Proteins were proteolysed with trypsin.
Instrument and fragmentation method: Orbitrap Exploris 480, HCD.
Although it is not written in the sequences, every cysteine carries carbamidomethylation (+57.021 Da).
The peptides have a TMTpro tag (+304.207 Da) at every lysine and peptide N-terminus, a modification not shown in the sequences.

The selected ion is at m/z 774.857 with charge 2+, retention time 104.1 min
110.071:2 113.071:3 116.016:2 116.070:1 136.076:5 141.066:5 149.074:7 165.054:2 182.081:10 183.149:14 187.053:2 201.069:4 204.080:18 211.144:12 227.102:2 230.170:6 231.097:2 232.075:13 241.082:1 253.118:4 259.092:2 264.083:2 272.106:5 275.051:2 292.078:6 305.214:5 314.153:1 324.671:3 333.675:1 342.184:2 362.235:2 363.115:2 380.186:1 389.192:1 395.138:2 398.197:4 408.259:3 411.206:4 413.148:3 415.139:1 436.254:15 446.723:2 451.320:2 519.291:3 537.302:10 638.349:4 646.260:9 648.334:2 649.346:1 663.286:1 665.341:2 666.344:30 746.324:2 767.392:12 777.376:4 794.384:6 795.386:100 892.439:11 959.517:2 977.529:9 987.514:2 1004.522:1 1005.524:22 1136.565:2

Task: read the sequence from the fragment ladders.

The neutral mass of the precursor (m/z 774.857, 2+) is 1547.699 Da.

Beginning at water plus a proton (19.018), read the y ions from the C-terminus:
y1 182.081: +163.063 = Y
y2 253.118: +71.037 = A
y3 413.148: +160.030 = C(+57.02)
From the last y ion to the whole peptide (MH+): 1135.56 = a gap (residues unknown)

From a start of one proton (1.007), the b ions read from the N-terminal end:
b1 436.254: +435.247 = M with the terminal +304.21
b2 537.302: +101.048 = T
b3 666.344: +129.042 = E
b4 795.386: +129.042 = E
b5 892.439: +97.053 = P
b6 1005.524: +113.085 = L/I
b7 1136.565: +131.041 = M
Remaining mass between the last b ion and MH+ - H2O: 394.13 = a gap (residues unknown)

The match is the peptide MTEEPLMCAY. Its calculated mass is 1547.699 Da. These steps cannot tell L from I.

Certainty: confident, 99%
Assignments: 182.081 (y1) | 253.118 (y2) | 413.148 (y3) | 436.254 (b1) | 537.302 (b2) | 666.344 (b3) | 795.386 (b4) | 892.439 (b5) | 1005.524 (b6) | 1136.565 (b7) | 395.138 (y3-H2O) | 519.291 (b2-H2O) | 648.334 (b3-H2O) | 777.376 (b4-H2O) | 987.514 (b6-H2O) | 408.259 (a1) | 638.349 (a3) | 767.392 (a4) | 977.529 (a6) | 183.149 (int PL-CO) | 204.080 (int CA-CO) | 211.144 (int PL) | 227.102 (int EP) | 231.097 (int TE) | 232.075 (int CA) | 241.082 (int EE-H2O) | 259.092 (int EE) | 264.083 (int MC-CO) | 292.078 (int MC) | 342.184 (int PLM) | 363.115 (int MCA) | 136.076 (imm(Y)) | 305.214 (intact tag)